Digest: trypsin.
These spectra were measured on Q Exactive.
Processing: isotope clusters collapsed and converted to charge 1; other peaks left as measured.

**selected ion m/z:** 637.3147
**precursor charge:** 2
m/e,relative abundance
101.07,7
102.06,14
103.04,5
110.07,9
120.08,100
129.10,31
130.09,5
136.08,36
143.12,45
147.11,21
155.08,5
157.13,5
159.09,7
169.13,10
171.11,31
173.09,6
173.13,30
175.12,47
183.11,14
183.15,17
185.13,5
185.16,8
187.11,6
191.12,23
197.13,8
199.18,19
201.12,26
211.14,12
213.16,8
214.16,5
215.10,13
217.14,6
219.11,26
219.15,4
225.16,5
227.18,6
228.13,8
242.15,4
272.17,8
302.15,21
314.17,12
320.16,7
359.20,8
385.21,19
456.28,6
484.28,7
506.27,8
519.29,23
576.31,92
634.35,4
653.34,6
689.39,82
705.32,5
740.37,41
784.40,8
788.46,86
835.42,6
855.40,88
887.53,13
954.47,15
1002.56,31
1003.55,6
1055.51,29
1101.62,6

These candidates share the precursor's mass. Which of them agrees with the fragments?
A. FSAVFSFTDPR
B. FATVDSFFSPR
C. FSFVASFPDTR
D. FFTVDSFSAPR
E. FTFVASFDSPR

FATVDSFFSPR, option B. Matches (b and y ions) = 2 for A, 11 for B, 1 for C, 2 for D and 4 for E.

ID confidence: 99%
Fragment ions: F immonium = 120.08, y(1) = 175.12, a(2) = 191.12, b(2) = 219.11, y(2) = 272.17, b(3)-H2O = 302.15, b(3) = 320.16, y(3) = 359.20, y(4) = 506.27, y(5) = 653.34, y(6) = 740.37, y(7) = 855.40, y(8) = 954.47, y(9) = 1055.51